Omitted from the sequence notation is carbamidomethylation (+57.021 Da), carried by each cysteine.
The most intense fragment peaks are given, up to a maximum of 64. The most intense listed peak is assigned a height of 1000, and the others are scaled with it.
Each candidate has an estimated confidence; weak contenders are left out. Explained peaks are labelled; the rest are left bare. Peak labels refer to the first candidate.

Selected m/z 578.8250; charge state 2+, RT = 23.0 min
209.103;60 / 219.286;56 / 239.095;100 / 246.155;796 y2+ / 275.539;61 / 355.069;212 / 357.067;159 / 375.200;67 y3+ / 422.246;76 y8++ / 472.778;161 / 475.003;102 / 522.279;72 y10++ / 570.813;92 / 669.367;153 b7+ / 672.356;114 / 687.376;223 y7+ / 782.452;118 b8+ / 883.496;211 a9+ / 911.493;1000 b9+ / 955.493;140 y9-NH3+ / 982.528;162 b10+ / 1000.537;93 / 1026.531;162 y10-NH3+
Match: IAERGAAIEAR - 99%
Modifications: none | Calculated monoisotopic mass: 1155.6360 Da | Precursor mass error: -0.5 ppm | Cleavages seen: 7 of 10 | Measured neutral mass: 1155.635 Da | Residues whose order the peaks leave open: A2-E3, G5-A7

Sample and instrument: The sample derives from Thermochaetoides thermophila. Conditions of this sample: material: purified mitochondrial complex I. enzyme=trypsin. Note that the data were acquired on Orbitrap Fusion Lumos with HCD fragmentation.